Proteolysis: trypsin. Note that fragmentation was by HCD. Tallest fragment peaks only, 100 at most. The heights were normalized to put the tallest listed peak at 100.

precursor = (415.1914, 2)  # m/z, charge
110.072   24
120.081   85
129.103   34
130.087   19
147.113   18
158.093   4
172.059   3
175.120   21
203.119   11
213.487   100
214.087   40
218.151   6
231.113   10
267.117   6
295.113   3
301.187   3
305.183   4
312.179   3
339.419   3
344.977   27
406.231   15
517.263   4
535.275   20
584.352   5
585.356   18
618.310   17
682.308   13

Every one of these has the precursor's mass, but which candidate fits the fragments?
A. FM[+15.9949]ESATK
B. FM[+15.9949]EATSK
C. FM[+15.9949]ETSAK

FM[+15.9949]ETSAK, option C. Matches among the b and y ions: 5 for A, 5 for B and 7 for C.

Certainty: high
What each peak is: F immonium (120.081); y1-H2O (129.103); y1-NH3 (130.087); y1 (147.113); y2 (218.151); b2-CH4SO (231.113); a2 (267.117); b2 (295.113); y3 (305.183); y4 (406.231); y5-H2O (517.263); y5 (535.275); y6-CH4SO (618.310); y6 (682.308)